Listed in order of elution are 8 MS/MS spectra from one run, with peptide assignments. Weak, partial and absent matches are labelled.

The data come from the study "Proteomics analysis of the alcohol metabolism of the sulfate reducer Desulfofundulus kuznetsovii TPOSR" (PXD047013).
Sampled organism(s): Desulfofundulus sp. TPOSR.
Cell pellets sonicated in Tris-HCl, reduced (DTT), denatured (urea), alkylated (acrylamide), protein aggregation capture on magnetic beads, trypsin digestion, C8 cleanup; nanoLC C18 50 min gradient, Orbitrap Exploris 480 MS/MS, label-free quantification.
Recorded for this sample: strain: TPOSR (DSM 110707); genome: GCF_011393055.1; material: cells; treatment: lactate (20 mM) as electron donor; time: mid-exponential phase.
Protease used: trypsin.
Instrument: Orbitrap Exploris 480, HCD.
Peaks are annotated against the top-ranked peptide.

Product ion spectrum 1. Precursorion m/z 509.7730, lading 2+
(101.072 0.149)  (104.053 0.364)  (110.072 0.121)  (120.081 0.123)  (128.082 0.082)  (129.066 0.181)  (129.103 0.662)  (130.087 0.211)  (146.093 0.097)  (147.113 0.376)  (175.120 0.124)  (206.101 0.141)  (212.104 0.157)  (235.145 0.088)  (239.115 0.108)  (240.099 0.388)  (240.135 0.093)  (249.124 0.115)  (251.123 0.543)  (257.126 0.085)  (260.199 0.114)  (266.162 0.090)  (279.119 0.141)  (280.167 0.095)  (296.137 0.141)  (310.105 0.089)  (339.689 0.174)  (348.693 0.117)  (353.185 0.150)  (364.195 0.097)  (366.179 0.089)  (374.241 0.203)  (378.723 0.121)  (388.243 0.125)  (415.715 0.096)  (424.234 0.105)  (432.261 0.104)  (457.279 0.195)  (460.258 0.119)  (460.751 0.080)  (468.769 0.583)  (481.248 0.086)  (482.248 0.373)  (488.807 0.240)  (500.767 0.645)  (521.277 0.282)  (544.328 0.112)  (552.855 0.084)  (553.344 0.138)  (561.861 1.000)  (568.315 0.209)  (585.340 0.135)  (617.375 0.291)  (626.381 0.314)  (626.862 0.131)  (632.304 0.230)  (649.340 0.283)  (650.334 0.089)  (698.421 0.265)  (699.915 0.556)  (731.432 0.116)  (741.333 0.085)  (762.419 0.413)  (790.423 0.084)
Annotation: a1 (101.07) | M immonium (104.05) | y1-H2O (129.10) | y1-NH3 (130.09) | y1 (147.11) | b2-H2O (239.12) | b2-NH3 (240.10) | b2 (257.13) | y2 (260.20) | b3-NH3 (353.19) | y4 (374.24) | y5-CH4SO (457.28) | b4-NH3 (481.25) | precursor-H2O(2+) (500.77) | y5 (521.28) | y6-CH4SO (585.34) | y6-NH3 (632.30) | y6 (649.34) | y7-CH4SO (698.42) | b7-H2O (741.33) | y7 (762.42)
Best hit: QQLQM[Oxidation]GGIK 99%

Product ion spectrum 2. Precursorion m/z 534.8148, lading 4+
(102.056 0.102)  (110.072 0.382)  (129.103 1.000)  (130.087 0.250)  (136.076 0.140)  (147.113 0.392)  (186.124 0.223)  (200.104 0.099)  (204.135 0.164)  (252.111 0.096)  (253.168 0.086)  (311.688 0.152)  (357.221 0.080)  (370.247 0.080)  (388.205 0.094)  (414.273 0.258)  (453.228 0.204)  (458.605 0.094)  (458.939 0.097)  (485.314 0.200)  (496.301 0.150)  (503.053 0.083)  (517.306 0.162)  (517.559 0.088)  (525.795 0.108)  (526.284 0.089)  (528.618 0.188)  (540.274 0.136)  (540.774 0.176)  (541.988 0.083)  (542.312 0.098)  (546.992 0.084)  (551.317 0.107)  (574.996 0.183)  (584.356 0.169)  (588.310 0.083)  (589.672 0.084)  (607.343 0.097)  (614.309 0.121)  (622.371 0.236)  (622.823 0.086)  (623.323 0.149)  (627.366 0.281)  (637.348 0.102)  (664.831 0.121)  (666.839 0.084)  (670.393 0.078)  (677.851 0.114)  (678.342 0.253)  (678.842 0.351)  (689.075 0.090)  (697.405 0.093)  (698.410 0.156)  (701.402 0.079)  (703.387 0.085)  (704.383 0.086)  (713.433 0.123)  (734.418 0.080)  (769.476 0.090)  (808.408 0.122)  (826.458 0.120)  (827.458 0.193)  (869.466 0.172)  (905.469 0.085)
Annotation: E immonium (102.06) | H immonium (110.07) | y1-H2O (129.10) | y1-NH3 (130.09) | Y immonium (136.08) | y1 (147.11) | y2-H2O (186.12) | y2 (204.14) | y6(2+) (311.69) | b4 (370.25) | y4 (414.27) | y5 (485.31) | b15(3+) (551.32) | b16(3+) (575.00) | y16(3+) (589.67) | b17(3+) (607.34) | y6 (622.37) | y17(3+) (627.37) | y19(3+) (689.08) | b13(2+) (701.40)
Best hit: AGKIEYRVDKAGIIHAPIGK 99%

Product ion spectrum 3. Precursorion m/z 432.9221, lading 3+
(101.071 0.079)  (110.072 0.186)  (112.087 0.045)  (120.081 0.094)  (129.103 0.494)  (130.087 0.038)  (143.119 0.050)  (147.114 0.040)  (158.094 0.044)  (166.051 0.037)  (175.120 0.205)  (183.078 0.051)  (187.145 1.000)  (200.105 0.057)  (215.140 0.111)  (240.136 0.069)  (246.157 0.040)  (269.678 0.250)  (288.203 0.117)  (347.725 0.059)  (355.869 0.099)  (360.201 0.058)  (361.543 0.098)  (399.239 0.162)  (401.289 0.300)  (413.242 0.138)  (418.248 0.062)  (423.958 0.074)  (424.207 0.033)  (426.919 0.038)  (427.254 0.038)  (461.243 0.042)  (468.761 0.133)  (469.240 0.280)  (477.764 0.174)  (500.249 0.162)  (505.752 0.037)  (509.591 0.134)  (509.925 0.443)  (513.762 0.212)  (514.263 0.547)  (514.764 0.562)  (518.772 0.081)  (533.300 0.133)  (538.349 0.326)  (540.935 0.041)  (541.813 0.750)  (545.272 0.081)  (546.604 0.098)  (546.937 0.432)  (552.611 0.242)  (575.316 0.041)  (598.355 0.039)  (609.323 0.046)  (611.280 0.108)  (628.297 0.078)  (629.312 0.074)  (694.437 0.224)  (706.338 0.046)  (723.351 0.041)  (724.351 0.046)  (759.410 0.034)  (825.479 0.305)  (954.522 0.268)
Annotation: H immonium (110.07) | R-NH3 immonium (112.09) | y1-NH3 (158.09) | y1 (175.12) | a2 (187.15) | b2 (215.14) | y4(2+) (269.68) | y2 (288.20) | y6(2+) (347.73) | y9(3+) (361.54) | y10(3+) (399.24) | y3 (401.29) | y7(2+) (413.24) | precursor-H2O(3+) (426.92) | precursor-H2O(3+) M+1 (427.25) | y8-H2O(2+) (468.76) | y8(2+) (477.76) | y9-NH3(2+) (533.30) | y4 (538.35) | y9(2+) (541.81) | y10(2+) (598.36) | y6 (694.44) | b7 (759.41) | y7 (825.48) | y8 (954.52)
Best hit: TLKEMGVHILR 99%

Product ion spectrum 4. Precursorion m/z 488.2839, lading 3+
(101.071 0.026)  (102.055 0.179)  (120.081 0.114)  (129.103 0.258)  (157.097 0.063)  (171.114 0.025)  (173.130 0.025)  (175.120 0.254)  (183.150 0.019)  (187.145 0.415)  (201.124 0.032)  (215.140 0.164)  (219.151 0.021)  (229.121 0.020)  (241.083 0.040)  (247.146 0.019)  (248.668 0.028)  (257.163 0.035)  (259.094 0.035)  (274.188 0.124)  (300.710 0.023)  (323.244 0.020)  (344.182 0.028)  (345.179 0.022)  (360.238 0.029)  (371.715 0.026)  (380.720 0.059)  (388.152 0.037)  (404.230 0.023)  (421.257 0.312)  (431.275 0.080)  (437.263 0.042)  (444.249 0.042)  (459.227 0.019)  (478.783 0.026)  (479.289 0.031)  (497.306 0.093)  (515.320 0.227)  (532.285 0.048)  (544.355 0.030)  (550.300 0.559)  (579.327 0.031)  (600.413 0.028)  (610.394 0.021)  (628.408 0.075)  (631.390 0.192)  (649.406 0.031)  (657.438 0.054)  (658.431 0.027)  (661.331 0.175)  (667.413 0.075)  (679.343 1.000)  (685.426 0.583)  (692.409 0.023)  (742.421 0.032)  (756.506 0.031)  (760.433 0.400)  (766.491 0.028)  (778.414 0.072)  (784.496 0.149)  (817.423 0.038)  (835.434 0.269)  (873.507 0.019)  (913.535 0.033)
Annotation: E immonium (102.06) | F immonium (120.08) | int. GV-CO (129.10) | int. GV (157.10) | int. LG (171.11) | int. SL-CO (173.13) | y1 (175.12) | int. SL (201.12) | int. FV-CO (219.15) | int. VE (229.12) | int. EE-H2O (241.08) | int. FV (247.15) | y2-NH3 (257.16) | int. EE (259.09) | y2 (274.19) | b3-H2O (323.24) | int. SSLG (345.18) | y3-NH3 (404.23) | y3 (421.26) | b5-H2O (497.31) | b5 (515.32) | y4-H2O (532.29) | y4 (550.30) | a6 (600.41) | b6-H2O (610.39) | b6 (628.41) | y5-H2O (661.33) | b7-H2O (667.41) | y5 (679.34) | b7 (685.43) | b8-H2O (766.49) | y6 (778.41) | b8 (784.50) | y7-H2O (817.42) | y7 (835.43) | b9 (913.54)
Best hit: KLVSSLGVEEFVR 99%

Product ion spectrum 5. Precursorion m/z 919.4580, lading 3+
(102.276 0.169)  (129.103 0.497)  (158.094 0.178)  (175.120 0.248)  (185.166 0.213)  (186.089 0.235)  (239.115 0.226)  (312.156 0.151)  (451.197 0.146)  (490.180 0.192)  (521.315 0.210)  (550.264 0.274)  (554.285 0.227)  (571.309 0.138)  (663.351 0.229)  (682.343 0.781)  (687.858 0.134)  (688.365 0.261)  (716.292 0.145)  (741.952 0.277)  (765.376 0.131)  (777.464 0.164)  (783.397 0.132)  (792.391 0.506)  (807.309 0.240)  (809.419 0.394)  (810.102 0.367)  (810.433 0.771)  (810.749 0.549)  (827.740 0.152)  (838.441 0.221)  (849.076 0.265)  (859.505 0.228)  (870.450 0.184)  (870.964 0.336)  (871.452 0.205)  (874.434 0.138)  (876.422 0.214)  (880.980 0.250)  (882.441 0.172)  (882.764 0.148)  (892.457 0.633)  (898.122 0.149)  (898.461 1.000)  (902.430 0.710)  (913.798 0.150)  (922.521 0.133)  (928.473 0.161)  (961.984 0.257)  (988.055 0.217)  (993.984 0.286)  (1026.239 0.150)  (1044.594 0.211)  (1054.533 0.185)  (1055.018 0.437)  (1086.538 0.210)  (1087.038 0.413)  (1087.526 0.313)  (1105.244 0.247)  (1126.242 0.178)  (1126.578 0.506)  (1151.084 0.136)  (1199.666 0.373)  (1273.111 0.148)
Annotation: y1-NH3 (158.09) | y1 (175.12) | a2 (185.17) | y9(2+) (521.32) | y12(2+) (687.86) | y15(2+) (870.45) | precursor-CH4SO(3+) (898.12) | b7 (902.43) | precursor-NH3(3+) (913.80) | y18-CH4SO(2+) (1054.53) | y18(2+) (1086.54) | y18(2+) M+1 (1087.04)
Best hit: IVDEKWMDHLDAM[Oxidation]DQLREGIGLR 90%

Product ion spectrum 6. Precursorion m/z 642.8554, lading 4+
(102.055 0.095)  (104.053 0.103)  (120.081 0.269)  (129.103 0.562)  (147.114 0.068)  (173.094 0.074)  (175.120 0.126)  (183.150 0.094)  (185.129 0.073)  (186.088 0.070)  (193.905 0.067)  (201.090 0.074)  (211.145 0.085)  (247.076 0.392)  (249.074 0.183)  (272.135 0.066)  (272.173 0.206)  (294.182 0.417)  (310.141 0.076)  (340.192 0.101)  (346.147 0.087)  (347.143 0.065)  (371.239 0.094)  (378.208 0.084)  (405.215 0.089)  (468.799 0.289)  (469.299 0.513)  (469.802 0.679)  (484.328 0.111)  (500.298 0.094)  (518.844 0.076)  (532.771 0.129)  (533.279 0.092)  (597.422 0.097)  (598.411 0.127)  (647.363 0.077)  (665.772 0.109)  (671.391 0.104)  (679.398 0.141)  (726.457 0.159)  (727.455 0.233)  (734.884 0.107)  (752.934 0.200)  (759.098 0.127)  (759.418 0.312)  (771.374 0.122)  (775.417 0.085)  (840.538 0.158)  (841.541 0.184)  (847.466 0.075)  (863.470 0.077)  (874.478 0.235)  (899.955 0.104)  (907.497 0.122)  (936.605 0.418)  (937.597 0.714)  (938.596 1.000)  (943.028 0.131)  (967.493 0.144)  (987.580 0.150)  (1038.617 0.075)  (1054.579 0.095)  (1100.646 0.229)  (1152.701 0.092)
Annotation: E immonium (102.06) | F immonium (120.08) | y1-H2O (129.10) | y1 (147.11) | y2 (294.18) | int. PPD (310.14) | y6(2+) (378.21) | int. KEF (405.22) | y9(2+) (532.77) | b12(2+) (679.40) | y12(2+) (734.88) | b13(2+) (752.93) | b8 (874.48) | b16(2+) (907.50) | b17(2+) (943.03) | y8 (967.49) | b9 (987.58) | b10 (1100.65)
Best hit: VASRVVFDLIKEFPPDAFKDFK 90%

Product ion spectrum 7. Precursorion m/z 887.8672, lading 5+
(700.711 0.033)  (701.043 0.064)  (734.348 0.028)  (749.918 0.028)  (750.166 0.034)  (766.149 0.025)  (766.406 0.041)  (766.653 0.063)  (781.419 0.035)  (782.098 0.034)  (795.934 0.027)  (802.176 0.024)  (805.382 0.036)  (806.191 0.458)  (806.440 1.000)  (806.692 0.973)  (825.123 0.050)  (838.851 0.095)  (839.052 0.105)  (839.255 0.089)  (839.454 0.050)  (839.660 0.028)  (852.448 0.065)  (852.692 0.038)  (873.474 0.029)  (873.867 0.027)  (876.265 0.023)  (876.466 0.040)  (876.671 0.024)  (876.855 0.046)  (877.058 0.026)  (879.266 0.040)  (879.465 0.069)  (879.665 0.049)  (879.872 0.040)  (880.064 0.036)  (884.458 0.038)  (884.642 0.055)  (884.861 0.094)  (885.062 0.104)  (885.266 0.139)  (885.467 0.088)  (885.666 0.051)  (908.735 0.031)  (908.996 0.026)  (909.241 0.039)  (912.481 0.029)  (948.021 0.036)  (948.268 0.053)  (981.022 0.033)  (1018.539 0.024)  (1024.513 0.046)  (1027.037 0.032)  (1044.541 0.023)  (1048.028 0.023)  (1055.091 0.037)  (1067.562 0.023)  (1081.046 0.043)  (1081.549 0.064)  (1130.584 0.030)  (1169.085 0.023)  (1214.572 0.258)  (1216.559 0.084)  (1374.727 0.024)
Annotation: y19(3+) (700.71) | y19(3+) M+1 (701.04) | y7 (734.35) | y21(3+) (781.42) | y8 (805.38) | precursor-NH3(5+) (884.46) | b11 (1214.57) | y13 (1374.73)
Best hit: MDMNRPLAAVDPEIARAIELELGRQRDTLELIASENAASR 60% or something unlisted 40%

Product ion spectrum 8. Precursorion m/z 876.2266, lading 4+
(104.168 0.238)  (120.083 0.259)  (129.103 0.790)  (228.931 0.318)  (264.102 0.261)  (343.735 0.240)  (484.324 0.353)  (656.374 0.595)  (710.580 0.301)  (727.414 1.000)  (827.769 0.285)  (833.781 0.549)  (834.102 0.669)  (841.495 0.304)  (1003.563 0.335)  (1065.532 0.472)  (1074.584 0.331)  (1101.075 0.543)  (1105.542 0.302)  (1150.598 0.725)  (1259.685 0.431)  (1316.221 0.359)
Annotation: F immonium (120.08) | y4 (484.32) | y6 (656.37) | y7 (727.41) | b22(3+) (833.78) | y9 (1003.56) | b18(2+) (1065.53) | y10 (1074.58) | b19(2+) (1101.08) | b20(2+) (1150.60)
Best hit: ADIAFIGTWRDEIRIDQEAVKAYIAGDIVPR 90%